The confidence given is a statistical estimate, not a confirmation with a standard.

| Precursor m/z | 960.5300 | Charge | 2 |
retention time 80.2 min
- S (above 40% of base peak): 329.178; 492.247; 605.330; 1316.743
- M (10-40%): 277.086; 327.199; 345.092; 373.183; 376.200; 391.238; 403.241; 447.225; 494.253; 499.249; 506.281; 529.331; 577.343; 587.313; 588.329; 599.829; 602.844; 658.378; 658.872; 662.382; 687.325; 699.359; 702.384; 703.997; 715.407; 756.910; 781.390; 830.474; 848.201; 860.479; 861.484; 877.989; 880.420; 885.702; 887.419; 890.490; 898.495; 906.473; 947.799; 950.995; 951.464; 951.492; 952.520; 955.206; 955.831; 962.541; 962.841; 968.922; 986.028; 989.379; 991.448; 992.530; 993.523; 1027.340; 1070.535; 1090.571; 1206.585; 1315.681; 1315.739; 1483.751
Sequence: TVQYLPILFIDQLSNR
Estimated probability: 0.90
Runners-up: none found
Modified residues: none | Elemental formula: C89H142N22O25 | Bond coverage: 7 of 15 | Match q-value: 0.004 | Species: Bos taurus | Measured neutral mass: 1919.045 Da
Annotated peaks: 329.18 b3, 376.20 y3, 492.25 b4, 587.31 b5-H2O, 605.33 b5, 658.38 y11^2, 702.38 b6, 860.48 y14^2, 992.53 y8, 1315.74 y11, 1316.74 y11 M+1

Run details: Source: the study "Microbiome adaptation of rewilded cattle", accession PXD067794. Species: Bos taurus. Experimental condition: material: feces; setting: rewilded free-ranging herd, forest and coastal foraging; extract: microbial cell protein, in-gel tryptic digest. Peptides were produced with trypsin as the protease. Note that the instrument was timsTOF Pro.